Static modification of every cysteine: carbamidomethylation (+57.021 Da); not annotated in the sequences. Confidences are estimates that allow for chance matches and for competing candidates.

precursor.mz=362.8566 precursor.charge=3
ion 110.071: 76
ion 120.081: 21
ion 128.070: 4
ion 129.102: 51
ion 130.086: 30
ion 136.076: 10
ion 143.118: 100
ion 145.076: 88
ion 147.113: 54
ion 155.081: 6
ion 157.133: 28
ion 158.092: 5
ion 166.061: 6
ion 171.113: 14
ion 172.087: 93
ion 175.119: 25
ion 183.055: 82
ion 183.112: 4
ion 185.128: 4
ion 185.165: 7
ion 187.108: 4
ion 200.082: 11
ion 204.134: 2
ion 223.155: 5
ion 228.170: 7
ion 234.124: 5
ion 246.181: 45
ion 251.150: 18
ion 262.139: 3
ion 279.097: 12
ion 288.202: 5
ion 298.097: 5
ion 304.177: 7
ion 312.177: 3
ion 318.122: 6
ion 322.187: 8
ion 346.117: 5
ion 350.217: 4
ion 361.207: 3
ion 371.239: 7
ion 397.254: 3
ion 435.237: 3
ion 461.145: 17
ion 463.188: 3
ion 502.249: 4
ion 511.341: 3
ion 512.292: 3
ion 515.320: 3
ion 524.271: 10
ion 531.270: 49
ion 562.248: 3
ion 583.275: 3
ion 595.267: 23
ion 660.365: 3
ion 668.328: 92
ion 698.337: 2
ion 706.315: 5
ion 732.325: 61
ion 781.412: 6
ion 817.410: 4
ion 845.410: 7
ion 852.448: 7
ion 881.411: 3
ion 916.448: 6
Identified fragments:
y1+ +R: 175.119
y2+ +I: 288.202
y3+ +M(ox): 435.237
y4+ +C: 595.267
y5+ +H: 732.325
y6+ +L: 845.410
y7+ +A: 916.448
b2+ +GL: 171.113
y1-NH3+: 158.092
y3-CH4SO+: 371.239
y4-CH4SO+: 531.270
y5-CH4SO+: 668.328
y6-CH4SO+: 781.412
y7-CH4SO+: 852.448
a2+: 143.118
ALH internal: 322.187
immonium H: 110.071
Possible identities:
1. GLALHCM(ox)IR (confidence 0.99)
Molecular formula: C45H79N15O12S2 | Monoisotopic mass: 1085.5474 Da | Explained intensity: 41% | Stretches of unproven order: G1-L2

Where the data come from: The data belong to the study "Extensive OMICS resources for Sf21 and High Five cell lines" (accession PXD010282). Species in the dataset: Spodoptera frugiperda and Trichoplusia ni. Recorded for this sample: strain: Sf21; material: cells; extract: tryptic peptides, high pH reversed-phase prefractionated; method: MaxQuant Andromeda peak list, HCD FTMS. The protease here was trypsin. Where isotope peaks gave a fragment's charge, it was converted to its singly charged m/z.